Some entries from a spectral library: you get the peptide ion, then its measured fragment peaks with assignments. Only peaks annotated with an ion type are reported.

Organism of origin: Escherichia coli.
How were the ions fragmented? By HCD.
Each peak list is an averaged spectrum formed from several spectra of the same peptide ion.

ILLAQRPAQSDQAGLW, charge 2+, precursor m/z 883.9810
1562.862 / 0.13 (b15)
1540.785 / 0.09 (y14)
1534.864 / 0.07 (a15)
1449.780 / 0.43 (b14)
1427.701 / 0.12 (y13)
1392.759 / 0.23 (b13)
1364.761 / 0.13 (a13)
1356.662 / 0.07 (y12)
1321.722 / 0.21 (b12)
1228.604 / 0.09 (y11)
1193.663 / 0.38 (b11)
1078.635 / 0.09 (b10)
1072.505 / 0.07 (y10)
991.604 / 0.29 (b9)
863.545 / 0.13 (b8)
725.394 / 0.06 (b14 2+)
696.882 / 0.07 (b13 2+)
695.455 / 0.59 (b6)
661.364 / 0.07 (b12 2+)
446.239 / 0.08 (y4)
411.296 / 0.08 (b4)
340.259 / 0.27 (b3)
318.181 / 0.35 (y2)
298.212 / 0.07 (internal LLA)
297.155 / 0.07 (internal PAQ)
242.150 / 0.10 (internal AGL)
227.175 / 1.00 (b2)
205.097 / 1.00 (y1)
199.180 / 0.75 (a2)
171.113 / 0.07 (internal GL)
169.097 / 0.21 (internal PA)
159.092 / 0.27 (imm(W))
143.118 / 0.10 (internal GL-CO)
141.102 / 0.12 (internal PA-CO)
Conf.: very high, 99%